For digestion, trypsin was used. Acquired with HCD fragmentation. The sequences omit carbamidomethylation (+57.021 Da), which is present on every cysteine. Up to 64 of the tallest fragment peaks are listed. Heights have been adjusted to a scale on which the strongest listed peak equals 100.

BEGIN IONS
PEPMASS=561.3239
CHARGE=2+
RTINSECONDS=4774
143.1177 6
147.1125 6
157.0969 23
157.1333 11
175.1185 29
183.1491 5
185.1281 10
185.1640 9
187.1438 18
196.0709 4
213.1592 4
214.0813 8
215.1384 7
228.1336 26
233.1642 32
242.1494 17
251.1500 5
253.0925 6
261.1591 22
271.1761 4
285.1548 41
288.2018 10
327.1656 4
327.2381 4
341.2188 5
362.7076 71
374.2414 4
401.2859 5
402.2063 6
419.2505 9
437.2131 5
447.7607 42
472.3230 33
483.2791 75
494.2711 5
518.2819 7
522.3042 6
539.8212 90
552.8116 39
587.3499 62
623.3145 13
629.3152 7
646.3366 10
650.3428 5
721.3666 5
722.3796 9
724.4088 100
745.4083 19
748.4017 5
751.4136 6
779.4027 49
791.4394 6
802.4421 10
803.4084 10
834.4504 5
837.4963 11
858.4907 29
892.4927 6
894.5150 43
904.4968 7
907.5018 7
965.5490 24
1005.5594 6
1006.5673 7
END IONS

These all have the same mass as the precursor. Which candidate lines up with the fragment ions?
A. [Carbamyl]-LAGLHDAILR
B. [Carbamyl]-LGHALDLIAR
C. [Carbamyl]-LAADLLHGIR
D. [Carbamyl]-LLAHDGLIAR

[Carbamyl]-LAGLHDAILR, option A. b and y ions that find a matching peak: 18 for A, 6 for B, 9 for C and 6 for D.

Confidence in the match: confident, 99%
Fragment assignments:
157.0969 b1
157.1333 internal AI-CO
175.1185 y1
185.1281 internal AI
228.1336 b2
242.1494 internal AGL
251.1500 internal LH
253.0925 internal HD
271.1761 y2-NH3
285.1548 b3
288.2018 y2
362.7076 y6^2+
401.2859 y3
419.2505 y7^2+
437.2131 internal LHDA
447.7607 y8^2+
472.3230 y4
483.2791 y9^2+
552.8116 prec-NH3^2+
587.3499 y5
721.3666 b7
724.4088 y6
834.4504 b8
837.4963 y7
894.5150 y8
965.5490 y9